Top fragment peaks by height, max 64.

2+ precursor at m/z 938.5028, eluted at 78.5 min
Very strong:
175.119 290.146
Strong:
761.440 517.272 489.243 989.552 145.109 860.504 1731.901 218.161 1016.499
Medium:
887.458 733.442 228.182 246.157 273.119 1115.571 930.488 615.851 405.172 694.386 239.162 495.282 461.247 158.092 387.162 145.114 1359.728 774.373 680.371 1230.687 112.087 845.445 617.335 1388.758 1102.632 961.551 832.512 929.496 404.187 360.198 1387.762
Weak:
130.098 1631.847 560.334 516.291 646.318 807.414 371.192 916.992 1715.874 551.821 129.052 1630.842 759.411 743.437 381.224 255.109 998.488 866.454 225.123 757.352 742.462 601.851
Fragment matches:
mz,ion
175.119,y1
290.146,y2
761.440,b4
517.272,y4
489.243,b3
989.552,b6
145.109,tag ion
860.504,b5
218.161,a1
1016.499,y8
887.458,y7
733.442,a4
246.157,b1
273.119,y2-NH3
1115.571,y9
615.851,b8^2
694.386,y10^2
495.282,b6^2
461.247,a3
158.092,y1-NH3
387.162,y3-NH3
1359.728,b9
774.373,y6
680.371,b9^2
1230.687,b8
112.087,immonium R-NH3
1388.758,y10 M+1
1102.632,b7
961.551,a6
832.512,a5
929.496,parent-H2O^2
404.187,y3
360.198,b2
1387.762,y10
1631.847,y12 M+1
516.291,internal NEK[iTRAQ4plex]
646.318,y5
807.414,y12-NH3^2
371.192,internal ELQ
551.821,b7^2
1630.842,y12
743.437,b4-H2O
998.488,y8-H2O
757.352,y6-NH3
Best hit: [iTRAQ4plex]-TNEK[iTRAQ4plex]VELQELNDR
Conf.: confident, 99%
Elemental formula: C73[13C]6H134N22[15N]2O28 | Calculated monoisotopic mass: 1874.9941 Da | Mass error: -1.6 ppm | Backbone bonds with an ion: 12 of 12 | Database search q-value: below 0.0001 | Measured neutral mass: 1874.991 Da | Residues whose order the peaks leave open: none

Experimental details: The biological source of the sample is Mus musculus. The protease here was trypsin. The instrument in this experiment was Q Exactive.